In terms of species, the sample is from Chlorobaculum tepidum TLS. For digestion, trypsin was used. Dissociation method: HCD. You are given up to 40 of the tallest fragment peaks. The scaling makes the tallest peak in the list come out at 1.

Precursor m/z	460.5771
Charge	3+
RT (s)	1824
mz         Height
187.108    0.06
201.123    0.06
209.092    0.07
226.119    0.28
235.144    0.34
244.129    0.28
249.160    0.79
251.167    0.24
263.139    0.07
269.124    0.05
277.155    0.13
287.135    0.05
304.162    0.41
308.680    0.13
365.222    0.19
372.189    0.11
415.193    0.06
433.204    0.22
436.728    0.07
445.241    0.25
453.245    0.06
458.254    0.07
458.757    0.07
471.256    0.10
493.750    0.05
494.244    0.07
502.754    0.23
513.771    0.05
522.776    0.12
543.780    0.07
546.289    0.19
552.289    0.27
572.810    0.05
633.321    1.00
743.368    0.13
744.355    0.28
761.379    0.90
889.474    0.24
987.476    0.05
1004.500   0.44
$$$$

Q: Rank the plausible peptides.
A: LYVDKQSLEER - 99%

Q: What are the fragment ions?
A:
201.12 int. SL
235.14 int. YV-CO
244.13 int. DK
249.16 a2
263.14 int. YV
277.16 b2
287.14 y2-NH3
304.16 y2
372.19 y6-H2O++
415.19 y3-H2O
433.20 y3
436.73 y7-NH3++
445.24 y7++
471.26 int. VDKQ
493.75 y8-H2O++
494.24 y8-NH3++
502.75 y8++
543.78 y9-NH3++
546.29 y4
552.29 y9++
633.32 y5
743.37 y6-H2O
744.36 y6-NH3
761.38 y6
889.47 y7
987.48 y8-NH3
1004.50 y8

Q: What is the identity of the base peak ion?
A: Peak at m/z 633.321, assigned y5: the last 5 residues (SLEER), charge 1+.

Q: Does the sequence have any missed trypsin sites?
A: Yes, 1: after K5.